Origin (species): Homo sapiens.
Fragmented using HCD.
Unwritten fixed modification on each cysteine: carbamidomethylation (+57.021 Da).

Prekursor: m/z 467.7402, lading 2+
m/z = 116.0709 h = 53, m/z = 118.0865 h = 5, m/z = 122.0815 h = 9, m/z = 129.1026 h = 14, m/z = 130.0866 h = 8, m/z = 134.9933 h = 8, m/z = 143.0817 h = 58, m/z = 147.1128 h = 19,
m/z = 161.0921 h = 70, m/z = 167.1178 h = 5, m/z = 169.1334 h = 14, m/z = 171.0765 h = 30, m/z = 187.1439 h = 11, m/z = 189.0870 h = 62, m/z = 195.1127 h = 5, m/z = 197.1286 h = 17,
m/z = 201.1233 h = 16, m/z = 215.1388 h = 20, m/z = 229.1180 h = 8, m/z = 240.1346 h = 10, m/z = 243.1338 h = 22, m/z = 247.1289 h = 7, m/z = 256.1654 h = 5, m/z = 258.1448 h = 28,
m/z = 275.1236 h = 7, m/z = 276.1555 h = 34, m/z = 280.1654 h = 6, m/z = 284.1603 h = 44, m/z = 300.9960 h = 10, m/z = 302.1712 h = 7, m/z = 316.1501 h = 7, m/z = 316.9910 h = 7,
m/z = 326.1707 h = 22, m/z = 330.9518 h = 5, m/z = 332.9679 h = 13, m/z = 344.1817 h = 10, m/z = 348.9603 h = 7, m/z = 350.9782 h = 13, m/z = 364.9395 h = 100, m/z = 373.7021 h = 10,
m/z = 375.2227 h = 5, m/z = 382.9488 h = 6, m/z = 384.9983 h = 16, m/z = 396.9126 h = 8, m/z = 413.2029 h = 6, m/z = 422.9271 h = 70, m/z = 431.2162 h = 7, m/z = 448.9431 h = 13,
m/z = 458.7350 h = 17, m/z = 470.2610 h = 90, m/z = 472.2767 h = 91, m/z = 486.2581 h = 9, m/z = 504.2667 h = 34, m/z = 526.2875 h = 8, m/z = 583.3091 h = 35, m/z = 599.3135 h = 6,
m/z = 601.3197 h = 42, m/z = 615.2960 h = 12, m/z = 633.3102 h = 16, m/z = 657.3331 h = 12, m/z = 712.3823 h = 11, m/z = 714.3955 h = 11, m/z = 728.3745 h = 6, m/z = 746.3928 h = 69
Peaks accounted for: y1-H2O 129.1026; y1-NH3 130.0866; y1 147.1128; a2 161.0921; b2-H2O 171.0765; b2 189.0870; y2-H2O 258.1448; y2 276.1555; b3-H2O 284.1603; b3 302.1712; int. TLQ(+0.98)-H2O 326.1707; int. TLQ(+0.98) 344.1817; y6++ 373.7021; b4-H2O 413.2029; b4 431.2162; precursor-H2O++ 458.7350; y4-H2O 486.2581; y4 504.2667; y5-H2O 615.2960; y5 633.3102; y6 746.3928
Sequence: STLQ(+0.98)VEEK
Certainty: 98%
Modified residues: deamidation on Q4; Share of listed intensity explained: 38%; Backbone bonds with an ion: 5 of 7; Order taken from the database: S1-T2, V5-E6